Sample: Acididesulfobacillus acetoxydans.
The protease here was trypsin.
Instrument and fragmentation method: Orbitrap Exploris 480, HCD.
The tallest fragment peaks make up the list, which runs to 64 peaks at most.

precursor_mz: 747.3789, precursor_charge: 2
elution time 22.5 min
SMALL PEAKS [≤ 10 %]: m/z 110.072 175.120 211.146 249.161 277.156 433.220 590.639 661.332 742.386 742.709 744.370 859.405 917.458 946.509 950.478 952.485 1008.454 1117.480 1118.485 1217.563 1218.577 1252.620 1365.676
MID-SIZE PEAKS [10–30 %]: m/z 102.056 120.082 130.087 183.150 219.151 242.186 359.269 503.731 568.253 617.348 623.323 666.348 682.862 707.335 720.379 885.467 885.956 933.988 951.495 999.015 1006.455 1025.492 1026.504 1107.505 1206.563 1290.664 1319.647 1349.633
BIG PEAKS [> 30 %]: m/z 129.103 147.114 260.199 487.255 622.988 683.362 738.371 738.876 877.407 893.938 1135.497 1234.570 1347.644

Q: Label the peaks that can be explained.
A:
ion	m/z
y1	147.114
y2	260.199
y3	359.269
y5	617.348
y8	946.509
y11 2+	682.862
b3	433.220
b5	661.332
b7	877.407
b8	1006.455
b8 2+	503.731
b9	1135.497
b9 2+	568.253
b10	1234.570
b11	1347.644
y1-H2O	129.103
y1-NH3	130.087
y2-H2O	242.186
b6-H2O	744.370
b7-H2O	859.405
b9-H2O	1117.480
b9-NH3	1118.485
a1	102.056
a9	1107.505
a10	1206.563
a11	1319.647
p-H2O 2+	738.371
p-NH3 2+	738.876
immonium F	120.082
y11 2+ 13C	683.362

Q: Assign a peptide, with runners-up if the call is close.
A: EFRDLTDEEVLK
Est. probability: 0.99

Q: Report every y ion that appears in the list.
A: y1, y2, y3, y5, y8 and y11.

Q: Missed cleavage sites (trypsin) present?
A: The enzyme failed to cut after R3, giving a count of 1.